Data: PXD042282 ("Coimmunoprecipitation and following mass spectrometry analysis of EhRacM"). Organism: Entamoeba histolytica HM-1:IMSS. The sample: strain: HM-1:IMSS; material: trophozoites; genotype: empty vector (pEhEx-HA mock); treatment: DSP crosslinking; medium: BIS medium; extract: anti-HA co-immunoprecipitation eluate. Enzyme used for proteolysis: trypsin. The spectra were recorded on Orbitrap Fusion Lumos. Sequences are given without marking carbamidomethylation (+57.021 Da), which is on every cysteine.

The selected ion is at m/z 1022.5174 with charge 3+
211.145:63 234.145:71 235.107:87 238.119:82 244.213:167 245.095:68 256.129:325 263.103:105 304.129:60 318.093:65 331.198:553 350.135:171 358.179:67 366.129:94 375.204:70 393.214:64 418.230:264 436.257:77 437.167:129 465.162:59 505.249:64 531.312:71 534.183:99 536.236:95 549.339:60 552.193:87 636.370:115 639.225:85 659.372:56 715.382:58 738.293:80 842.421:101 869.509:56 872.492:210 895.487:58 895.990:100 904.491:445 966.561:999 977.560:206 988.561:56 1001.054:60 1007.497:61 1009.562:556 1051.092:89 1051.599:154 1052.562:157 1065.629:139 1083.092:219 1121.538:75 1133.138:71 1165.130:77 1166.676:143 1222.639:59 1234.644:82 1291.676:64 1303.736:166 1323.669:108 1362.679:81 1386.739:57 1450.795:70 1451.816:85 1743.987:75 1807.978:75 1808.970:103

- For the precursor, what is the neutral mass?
  Taking the proton mass 1.00728 off the m/z and then multiplying by 3 gives 3064.530 Da.

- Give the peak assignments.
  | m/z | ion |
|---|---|
| 234.15 | y2 +SK |
| 331.20 | y3 +P |
| 418.23 | y4 +S |
| 531.31 | y5 +L |
| 659.37 | y6 +Q |
| 869.51 | y8 +PL |
| 966.56 | y9 +P |
| 1065.63 | y10 +V |
| 1166.68 | y11 +T |
| 1303.74 | y12 +H |
| 1450.80 | y13 +F |
| 1807.98 | y16 +PM[Oxidation]L |
| 904.49 | y16^2+ |
| 1009.56 | y18^2+ +PL |
| 1083.09 | y19^2+ +F |
| 536.24 | b5 |
| 738.29 | b7 +SD |
| 1743.99 | y16-CH4SO |
| 872.49 | y16-CH4SO^2+ |
| 895.49 | y16-H2O^2+ |
| 977.56 | y18-CH4SO^2+ |
| 1001.05 | y18-NH3^2+ |
| 1051.09 | y19-CH4SO^2+ |
| 256.13 | b3-H2O |
| 211.15 | PL internal |
| 235.11 | SF internal |
| 245.10 | PM[Oxidation] internal |
| 263.10 | FD internal |
| 318.09 | DSD internal |
| 350.14 | SFD internal |
| 358.18 | LPM[Oxidation] internal |
| 366.13 | SDY internal |
| 436.26 | PPLQ internal |
| 437.17 | SSFD internal |
| 465.16 | FDSD internal |
| 505.25 | PM[Oxidation]LF internal |
| 549.34 | PPLQL internal |
| 636.37 | PPLQLS internal |
| 715.38 | PLPM[Oxidation]LF internal |
| 895.99 | y16-H2O^2+ iso1 |
| 1051.60 | y19-CH4SO^2+ iso1 |
| 1808.97 | y16 iso1 |

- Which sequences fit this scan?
  VSSFDSDYFPLPM[Oxidation]LFHTVPPLQLSPSK
Match confidence: secure

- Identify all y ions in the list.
  y2, y3, y4, y5, y6, y8, y9, y10, y11, y12, y13, y16, y18 and y19.

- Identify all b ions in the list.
  b5 and b7.